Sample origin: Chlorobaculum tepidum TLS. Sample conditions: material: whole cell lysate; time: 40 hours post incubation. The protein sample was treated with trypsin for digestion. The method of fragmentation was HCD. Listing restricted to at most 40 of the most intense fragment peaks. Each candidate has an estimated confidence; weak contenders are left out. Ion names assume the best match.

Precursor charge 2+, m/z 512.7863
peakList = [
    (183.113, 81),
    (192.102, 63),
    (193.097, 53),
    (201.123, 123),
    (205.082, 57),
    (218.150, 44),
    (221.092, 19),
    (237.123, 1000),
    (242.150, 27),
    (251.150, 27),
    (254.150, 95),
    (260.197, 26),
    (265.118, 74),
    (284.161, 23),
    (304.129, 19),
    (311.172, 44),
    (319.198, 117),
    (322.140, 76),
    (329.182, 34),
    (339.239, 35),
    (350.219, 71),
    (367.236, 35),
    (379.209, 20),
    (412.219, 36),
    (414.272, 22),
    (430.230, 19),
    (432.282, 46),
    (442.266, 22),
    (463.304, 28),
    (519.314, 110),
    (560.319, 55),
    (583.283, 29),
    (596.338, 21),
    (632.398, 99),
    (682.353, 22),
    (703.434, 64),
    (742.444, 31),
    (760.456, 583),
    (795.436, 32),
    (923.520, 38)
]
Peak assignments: y2 +AK at 218.150 | y3 +T at 319.198 | y4 +L at 432.282 | y5 +S at 519.314 | y6 +L at 632.398 | y7 +A at 703.434 | y8 +G at 760.456 | y9 +Y at 923.520 | b2 +TY at 265.118 | b3 +G at 322.140 | y2-17 at 201.123 | y4-18 at 414.272 | y8-18 at 742.444 | b3-18 at 304.129 | a2 at 237.123 | internal YG-28 at 193.097 | internal YG at 221.092 | internal GAL at 242.150 | internal GALS at 329.182
Hits: {"TYGALSLTAK": "almost certain, 99%"}
Modified residues: none
Monoisotopic mass: 1023.5601 Da
Error: -2.0 ppm
Share of listed intensity explained: 75%
Source protein: Acetylornithine aminotransferase (argD, P59316)
Protein's organism: Chlorobaculum tepidum